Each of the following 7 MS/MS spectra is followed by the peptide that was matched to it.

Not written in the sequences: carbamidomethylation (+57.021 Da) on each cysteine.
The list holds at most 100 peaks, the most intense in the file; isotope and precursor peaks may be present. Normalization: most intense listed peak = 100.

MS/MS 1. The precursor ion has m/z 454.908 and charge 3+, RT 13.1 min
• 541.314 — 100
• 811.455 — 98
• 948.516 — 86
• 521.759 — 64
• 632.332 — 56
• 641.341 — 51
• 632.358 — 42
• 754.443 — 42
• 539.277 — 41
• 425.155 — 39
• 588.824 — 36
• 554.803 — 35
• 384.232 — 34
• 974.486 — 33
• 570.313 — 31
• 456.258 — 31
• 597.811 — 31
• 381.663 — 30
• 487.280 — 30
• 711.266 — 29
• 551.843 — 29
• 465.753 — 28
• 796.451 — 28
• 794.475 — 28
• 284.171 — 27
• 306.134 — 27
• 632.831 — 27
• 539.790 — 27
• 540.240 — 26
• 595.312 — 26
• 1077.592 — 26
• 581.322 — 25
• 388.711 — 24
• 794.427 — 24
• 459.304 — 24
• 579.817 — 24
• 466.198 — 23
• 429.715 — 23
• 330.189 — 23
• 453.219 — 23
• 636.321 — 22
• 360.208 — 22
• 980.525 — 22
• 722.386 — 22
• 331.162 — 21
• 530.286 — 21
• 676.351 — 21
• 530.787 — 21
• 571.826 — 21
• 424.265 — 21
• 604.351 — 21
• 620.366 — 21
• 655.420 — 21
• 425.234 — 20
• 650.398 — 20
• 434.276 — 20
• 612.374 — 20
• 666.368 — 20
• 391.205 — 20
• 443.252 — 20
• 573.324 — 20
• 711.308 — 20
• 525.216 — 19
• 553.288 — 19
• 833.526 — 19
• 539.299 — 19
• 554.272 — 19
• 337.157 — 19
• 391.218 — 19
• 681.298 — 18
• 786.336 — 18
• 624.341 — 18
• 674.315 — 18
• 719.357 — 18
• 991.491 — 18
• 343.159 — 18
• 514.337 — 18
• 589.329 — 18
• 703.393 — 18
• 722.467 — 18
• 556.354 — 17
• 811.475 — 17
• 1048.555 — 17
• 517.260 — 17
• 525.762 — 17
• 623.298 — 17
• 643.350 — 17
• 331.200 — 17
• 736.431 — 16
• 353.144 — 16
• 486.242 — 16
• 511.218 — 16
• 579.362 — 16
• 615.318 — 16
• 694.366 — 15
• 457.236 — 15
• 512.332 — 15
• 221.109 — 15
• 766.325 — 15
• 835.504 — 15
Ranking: {"VSVEHGLAQGTHK": "98%"}
Modifications: none
Calculated mass: 1361.7052 Da
Precursor neutral mass: 1361.702 Da
Peaks accounted for:
m/z 284.171: y2
m/z 465.753: y9-H2O^2
m/z 539.277: y10^2
m/z 570.313: y5
m/z 579.817: y11-H2O^2
m/z 588.824: y11^2
m/z 589.329: y11^2 M+1
m/z 632.332: y12^2
m/z 632.831: y12^2 M+1
m/z 641.341: y6
m/z 722.386: b7
m/z 794.427: y8-NH3
m/z 811.455: y8
m/z 948.516: y9

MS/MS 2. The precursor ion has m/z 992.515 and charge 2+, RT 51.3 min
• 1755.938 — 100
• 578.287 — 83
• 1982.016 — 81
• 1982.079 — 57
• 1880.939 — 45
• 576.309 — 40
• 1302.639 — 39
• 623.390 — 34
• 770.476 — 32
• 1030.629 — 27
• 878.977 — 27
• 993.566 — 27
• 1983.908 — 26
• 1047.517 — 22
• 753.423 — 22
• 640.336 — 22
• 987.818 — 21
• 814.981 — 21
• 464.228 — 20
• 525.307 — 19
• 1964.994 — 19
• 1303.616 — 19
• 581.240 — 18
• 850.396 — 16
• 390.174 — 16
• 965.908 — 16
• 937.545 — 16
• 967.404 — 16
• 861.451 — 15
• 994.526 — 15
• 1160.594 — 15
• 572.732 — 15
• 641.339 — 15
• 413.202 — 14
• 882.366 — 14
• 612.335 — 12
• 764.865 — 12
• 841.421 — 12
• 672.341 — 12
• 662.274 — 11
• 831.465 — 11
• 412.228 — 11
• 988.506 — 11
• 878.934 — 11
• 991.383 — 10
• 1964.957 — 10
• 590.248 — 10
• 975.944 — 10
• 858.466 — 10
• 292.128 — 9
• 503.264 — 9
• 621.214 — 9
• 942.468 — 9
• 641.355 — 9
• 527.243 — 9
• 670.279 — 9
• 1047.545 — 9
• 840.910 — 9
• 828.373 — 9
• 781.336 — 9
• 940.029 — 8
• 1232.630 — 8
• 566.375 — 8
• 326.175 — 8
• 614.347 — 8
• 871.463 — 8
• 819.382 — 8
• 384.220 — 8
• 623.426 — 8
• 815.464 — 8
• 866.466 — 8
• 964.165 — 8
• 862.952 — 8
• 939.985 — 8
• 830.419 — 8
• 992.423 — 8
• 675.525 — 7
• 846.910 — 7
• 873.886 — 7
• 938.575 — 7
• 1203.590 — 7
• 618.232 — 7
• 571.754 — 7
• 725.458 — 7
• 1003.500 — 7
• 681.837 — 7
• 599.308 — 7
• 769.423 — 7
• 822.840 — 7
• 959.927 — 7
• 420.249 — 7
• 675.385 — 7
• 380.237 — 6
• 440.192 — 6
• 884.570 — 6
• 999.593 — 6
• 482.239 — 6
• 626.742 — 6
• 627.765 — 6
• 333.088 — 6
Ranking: {"DIPSGGIIALADADVPTSGSK": "90%"}
Modifications: none
Calculated mass: 1983.0161 Da
Precursor neutral mass: 1983.015 Da
Peaks accounted for:
m/z 326.175: b3
m/z 413.202: b4
m/z 576.309: y6
m/z 640.336: b7
m/z 641.339: b7 M+1
m/z 675.385: y7
m/z 753.423: b8
m/z 861.451: y9
m/z 937.545: b10
m/z 1047.517: y11
m/z 1160.594: y12
m/z 1755.938: y19

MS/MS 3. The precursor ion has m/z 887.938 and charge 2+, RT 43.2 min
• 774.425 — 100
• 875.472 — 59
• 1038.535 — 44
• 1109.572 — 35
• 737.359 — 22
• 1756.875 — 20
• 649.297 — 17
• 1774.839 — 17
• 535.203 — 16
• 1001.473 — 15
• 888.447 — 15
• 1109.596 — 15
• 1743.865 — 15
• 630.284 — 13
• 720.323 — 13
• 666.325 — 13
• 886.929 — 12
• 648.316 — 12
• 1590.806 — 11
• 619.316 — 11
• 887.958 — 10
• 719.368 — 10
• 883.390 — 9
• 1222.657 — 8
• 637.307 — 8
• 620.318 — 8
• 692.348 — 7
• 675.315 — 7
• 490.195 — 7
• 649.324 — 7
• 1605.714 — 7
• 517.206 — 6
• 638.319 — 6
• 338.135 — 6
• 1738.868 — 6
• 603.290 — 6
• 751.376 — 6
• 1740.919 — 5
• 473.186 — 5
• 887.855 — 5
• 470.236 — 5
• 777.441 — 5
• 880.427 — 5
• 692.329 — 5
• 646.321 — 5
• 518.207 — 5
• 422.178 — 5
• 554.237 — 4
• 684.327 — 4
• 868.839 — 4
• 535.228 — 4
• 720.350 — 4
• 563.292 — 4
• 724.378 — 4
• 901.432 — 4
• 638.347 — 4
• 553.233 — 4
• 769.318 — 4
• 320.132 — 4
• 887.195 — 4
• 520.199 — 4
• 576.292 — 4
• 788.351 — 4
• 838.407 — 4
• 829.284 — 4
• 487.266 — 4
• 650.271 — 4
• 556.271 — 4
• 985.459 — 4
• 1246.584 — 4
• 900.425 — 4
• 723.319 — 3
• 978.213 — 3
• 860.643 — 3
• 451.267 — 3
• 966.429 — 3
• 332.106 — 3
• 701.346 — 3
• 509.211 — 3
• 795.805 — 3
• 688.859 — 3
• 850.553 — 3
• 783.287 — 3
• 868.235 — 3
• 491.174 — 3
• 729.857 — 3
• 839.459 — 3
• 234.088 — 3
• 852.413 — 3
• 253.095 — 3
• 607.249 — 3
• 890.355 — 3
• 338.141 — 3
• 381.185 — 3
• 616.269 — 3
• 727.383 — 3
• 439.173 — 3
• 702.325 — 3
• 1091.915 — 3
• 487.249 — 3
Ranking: {"SYSTNLAYTPPEYLR": "99%"}
Modifications: none
Calculated mass: 1773.8574 Da
Precursor neutral mass: 1773.861 Da
Peaks accounted for:
m/z 320.132: b3-H2O
m/z 338.135: b3
m/z 451.267: y3
m/z 535.228: b5-H2O
m/z 553.233: b5
m/z 563.292: y4-NH3
m/z 638.319: a6
m/z 648.316: b6-H2O
m/z 649.297: b6-NH3
m/z 649.324: b6-H2O M+1
m/z 666.325: b6
m/z 719.368: y12^2
m/z 720.323: b7-NH3
m/z 737.359: b7
m/z 774.425: y6
m/z 875.472: y7
m/z 883.390: b8-NH3
m/z 900.425: b8
m/z 901.432: b8 M+1
m/z 1001.473: b9
m/z 1038.535: y8
m/z 1109.572: y9
m/z 1222.657: y10

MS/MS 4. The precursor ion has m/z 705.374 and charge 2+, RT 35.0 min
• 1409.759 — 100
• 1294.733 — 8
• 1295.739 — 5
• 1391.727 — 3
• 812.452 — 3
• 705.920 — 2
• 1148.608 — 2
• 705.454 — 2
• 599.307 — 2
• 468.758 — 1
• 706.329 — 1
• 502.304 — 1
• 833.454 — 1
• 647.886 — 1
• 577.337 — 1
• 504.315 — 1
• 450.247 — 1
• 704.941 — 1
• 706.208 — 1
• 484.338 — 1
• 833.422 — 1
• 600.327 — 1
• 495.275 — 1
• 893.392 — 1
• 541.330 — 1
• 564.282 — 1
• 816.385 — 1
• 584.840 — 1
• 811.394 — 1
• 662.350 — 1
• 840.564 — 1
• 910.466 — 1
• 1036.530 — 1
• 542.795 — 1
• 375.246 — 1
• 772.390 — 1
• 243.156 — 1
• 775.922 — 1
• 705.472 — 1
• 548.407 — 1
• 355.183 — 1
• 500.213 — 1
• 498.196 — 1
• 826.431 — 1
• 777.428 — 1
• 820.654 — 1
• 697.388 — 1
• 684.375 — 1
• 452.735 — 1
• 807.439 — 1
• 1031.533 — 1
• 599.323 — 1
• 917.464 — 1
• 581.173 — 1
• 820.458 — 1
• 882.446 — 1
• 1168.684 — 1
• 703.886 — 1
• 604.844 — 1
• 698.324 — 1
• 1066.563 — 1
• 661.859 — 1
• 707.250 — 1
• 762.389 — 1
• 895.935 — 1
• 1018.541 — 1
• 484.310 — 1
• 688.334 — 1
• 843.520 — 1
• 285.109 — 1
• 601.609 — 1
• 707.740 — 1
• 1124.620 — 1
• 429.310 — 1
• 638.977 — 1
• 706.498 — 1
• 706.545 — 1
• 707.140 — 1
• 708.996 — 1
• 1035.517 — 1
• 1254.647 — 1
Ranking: {"DIVRDYATTLSR": "90%"}
Modifications: none
Calculated mass: 1408.7310 Da
Precursor neutral mass: 1408.733 Da
Peaks accounted for:
m/z 375.246: y3
m/z 577.337: y5
m/z 599.323: b5
m/z 762.389: b6
m/z 816.385: b7-NH3
m/z 833.422: b7
m/z 1035.517: b9
m/z 1148.608: b10
m/z 1294.733: y11
m/z 1295.739: y11 M+1
m/z 1409.759: prec

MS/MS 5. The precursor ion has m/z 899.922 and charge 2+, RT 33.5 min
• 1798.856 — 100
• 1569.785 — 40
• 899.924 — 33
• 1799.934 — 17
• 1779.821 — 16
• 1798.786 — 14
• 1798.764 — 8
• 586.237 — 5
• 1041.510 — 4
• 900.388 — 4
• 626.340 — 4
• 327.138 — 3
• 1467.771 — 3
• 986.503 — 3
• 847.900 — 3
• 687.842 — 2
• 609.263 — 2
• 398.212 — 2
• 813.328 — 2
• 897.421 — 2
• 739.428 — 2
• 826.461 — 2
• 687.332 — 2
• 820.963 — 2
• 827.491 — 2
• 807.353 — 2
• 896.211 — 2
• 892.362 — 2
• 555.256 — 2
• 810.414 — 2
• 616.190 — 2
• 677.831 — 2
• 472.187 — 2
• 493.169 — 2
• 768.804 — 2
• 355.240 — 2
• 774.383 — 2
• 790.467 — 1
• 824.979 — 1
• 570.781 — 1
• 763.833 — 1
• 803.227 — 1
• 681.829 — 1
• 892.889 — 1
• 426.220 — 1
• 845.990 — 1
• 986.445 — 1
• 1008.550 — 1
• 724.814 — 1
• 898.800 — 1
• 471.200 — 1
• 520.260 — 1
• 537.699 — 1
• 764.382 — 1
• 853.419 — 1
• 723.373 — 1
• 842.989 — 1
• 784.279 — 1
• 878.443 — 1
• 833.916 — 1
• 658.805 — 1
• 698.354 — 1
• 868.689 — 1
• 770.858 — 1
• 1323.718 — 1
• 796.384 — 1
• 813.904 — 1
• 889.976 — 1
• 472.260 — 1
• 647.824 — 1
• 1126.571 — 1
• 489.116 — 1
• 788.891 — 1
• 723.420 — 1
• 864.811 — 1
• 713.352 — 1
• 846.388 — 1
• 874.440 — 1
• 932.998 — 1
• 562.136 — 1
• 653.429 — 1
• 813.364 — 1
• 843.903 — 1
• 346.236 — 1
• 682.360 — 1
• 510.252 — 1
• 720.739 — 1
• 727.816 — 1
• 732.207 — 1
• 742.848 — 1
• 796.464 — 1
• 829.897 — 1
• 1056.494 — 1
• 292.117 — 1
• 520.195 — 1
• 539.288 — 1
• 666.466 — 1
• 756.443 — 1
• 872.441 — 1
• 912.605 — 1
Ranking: {"NDPVCNICSISGHVAR": "99%"}
Modifications: only the fixed ones
Calculated mass: 1797.8250 Da
Precursor neutral mass: 1797.829 Da
Peaks accounted for:
m/z 327.138: b3
m/z 586.237: b5
m/z 626.340: y6
m/z 687.332: y12^2
m/z 727.816: b13^2
m/z 739.428: y7
m/z 813.364: b7
m/z 826.461: y8
m/z 833.916: y15-H2O^2
m/z 899.924: prec^2
m/z 986.503: y9
m/z 1569.785: y14
m/z 1798.856: prec

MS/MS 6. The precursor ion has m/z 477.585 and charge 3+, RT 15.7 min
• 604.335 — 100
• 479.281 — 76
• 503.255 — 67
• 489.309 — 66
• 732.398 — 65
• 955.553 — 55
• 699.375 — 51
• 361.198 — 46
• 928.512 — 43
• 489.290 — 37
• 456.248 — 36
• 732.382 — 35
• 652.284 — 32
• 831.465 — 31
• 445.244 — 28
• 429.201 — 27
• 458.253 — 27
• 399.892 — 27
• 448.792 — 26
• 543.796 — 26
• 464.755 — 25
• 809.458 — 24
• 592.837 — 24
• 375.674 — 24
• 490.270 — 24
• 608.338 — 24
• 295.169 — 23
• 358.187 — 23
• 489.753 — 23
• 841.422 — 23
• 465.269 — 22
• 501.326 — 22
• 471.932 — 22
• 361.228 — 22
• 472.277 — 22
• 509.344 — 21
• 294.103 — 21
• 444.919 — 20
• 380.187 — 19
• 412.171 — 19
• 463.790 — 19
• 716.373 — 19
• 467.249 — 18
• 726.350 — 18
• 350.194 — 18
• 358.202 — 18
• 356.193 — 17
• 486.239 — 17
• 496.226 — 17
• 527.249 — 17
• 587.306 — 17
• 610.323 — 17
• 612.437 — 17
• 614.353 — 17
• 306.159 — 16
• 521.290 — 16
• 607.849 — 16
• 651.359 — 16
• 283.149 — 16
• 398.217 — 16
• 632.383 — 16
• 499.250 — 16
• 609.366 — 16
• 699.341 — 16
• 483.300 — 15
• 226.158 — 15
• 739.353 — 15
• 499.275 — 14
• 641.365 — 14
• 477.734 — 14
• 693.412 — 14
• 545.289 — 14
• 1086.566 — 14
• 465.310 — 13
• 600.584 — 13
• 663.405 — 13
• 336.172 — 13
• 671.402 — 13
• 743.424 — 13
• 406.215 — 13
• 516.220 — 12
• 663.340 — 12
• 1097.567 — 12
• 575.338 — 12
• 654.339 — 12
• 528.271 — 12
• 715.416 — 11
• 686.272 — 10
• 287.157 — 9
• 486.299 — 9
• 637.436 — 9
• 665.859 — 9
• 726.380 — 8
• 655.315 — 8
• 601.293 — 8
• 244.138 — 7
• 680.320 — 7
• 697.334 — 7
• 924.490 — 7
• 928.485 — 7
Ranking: {"TDKASPVQDKWR": "90%"}
Modifications: none
Calculated mass: 1429.7314 Da
Precursor neutral mass: 1429.733 Da
Peaks accounted for:
m/z 350.194: b7^2
m/z 358.187: y5-NH3^2
m/z 361.198: y2
m/z 456.248: y7-NH3^2
m/z 464.755: y7^2
m/z 472.277: y3-NH3
m/z 489.290: y3
m/z 499.275: y8-H2O^2
m/z 503.255: b5
m/z 543.796: y9^2
m/z 587.306: y4-NH3
m/z 604.335: y4
m/z 607.849: y10^2
m/z 699.375: b7
m/z 732.382: y5
m/z 831.465: y6
m/z 928.512: y7
m/z 1086.566: y9

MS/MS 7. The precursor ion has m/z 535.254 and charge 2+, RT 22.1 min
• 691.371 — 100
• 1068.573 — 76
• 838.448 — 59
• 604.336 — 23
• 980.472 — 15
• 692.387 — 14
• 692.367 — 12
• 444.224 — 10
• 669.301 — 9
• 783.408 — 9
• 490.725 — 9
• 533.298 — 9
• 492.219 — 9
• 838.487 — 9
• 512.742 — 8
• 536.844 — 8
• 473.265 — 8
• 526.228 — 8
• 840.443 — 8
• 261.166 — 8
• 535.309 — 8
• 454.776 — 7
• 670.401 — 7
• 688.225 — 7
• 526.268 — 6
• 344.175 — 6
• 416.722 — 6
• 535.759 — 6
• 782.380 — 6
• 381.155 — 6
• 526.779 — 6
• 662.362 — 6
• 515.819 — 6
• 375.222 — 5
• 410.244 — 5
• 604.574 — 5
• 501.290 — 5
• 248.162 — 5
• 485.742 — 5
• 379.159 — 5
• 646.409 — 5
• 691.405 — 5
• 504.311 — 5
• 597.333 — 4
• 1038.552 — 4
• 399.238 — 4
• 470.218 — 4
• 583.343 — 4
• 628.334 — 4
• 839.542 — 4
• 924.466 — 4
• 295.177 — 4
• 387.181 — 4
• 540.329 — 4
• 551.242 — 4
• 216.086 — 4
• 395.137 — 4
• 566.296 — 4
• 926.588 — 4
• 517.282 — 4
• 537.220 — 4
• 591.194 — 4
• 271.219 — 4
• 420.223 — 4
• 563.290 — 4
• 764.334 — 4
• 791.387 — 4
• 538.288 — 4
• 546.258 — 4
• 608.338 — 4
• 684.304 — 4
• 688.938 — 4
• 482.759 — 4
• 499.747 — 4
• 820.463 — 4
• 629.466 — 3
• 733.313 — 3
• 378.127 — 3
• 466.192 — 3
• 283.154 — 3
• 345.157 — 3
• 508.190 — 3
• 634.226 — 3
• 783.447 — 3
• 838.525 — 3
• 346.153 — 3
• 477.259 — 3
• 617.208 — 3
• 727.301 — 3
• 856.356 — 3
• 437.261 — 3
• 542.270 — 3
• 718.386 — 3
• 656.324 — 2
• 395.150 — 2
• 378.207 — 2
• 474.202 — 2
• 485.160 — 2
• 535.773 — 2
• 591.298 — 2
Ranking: {"ACFSADAVTK": "90%"}
Modifications: only the fixed ones
Calculated mass: 1068.4910 Da
Precursor neutral mass: 1068.493 Da
Peaks accounted for:
m/z 248.162: y2
m/z 490.725: y9-H2O^2
m/z 499.747: y9^2
m/z 533.298: y5
m/z 537.220: b5
m/z 604.336: y6
m/z 634.226: b6-H2O
m/z 691.371: y7
m/z 838.448: y8
m/z 980.472: y9-H2O

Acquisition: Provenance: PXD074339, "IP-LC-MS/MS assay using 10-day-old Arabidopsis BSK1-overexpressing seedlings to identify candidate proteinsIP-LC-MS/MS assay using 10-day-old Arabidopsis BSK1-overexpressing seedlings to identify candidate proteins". Biological source: Arabidopsis thaliana. Seedling proteins extracted in sucrose/Tris buffer, anti-GFP magnetic bead immunoprecipitation, DTT reduction, iodoacetamide alkylation, trypsin digestion; Easy-nLC 1200 coupled to timsTOF Pro LC-MS/MS. Sample details: material: seedlings; time: 10 days; extract: anti-GFP immunoprecipitation. The proteins underwent trypsin digestion. Measured on timsTOF Pro (CID).